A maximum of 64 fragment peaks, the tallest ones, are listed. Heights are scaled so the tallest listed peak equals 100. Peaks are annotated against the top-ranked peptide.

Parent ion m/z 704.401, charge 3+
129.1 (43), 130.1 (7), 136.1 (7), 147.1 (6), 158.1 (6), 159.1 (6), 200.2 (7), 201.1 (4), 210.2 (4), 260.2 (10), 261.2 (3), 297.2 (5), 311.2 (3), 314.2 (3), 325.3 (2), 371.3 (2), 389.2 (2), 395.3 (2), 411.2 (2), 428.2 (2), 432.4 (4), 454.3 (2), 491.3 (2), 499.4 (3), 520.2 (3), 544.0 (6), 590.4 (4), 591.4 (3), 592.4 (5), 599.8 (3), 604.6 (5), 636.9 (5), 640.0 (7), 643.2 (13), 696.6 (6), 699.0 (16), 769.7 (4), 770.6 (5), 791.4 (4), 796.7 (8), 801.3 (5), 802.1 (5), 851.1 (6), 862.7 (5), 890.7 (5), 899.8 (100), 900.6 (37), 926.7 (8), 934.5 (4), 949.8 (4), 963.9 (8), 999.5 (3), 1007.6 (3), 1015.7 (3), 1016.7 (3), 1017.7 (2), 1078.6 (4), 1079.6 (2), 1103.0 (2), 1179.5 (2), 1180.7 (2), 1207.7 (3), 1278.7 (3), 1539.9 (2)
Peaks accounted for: y1 +K at 147.1, y2 +I at 260.2, y3 +E at 389.2, y4 +M at 520.2, y7 +AEA at 791.4, y15++ at 851.1, y16++ +P at 899.8, y17+++ +K at 643.2, b3 +NAK at 314.2, b4 +P at 411.2, b11 at 1207.7, b11++ at 604.6, b13++ +IA at 696.6, b15++ +EA at 796.7, b17++ +ME at 926.7, y1-H2O at 129.1, y3-H2O at 371.3, b3-NH3 at 297.2
Ranked matches:
* NAKPVSILRDLIAEAMEIK	0.99
PTMs: none | Calculated monoisotopic mass: 2110.1820 Da | Bond coverage: 10 of 18 | From protein: Serine/threonine-protein kinase 3 (Stk3, Q9JI10) | Position in protein: 280-298 | Order not fixed by the main ion series: N1-A2, V5-L11, E14-A15

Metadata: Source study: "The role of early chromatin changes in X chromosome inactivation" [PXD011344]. The specimen is from Mus musculus. Sample conditions: strain: TX1072 female embryonic stem cell line or derived clone; material: embryonic stem cell nuclear extract; extract: anti-FLAG immunoprecipitation, on-bead digest. Proteins were digested with trypsin. Data were collected with HCD fragmentation on Orbitrap Fusion. Low-resolution MS/MS; allow 0.5 m/z on fragment masses.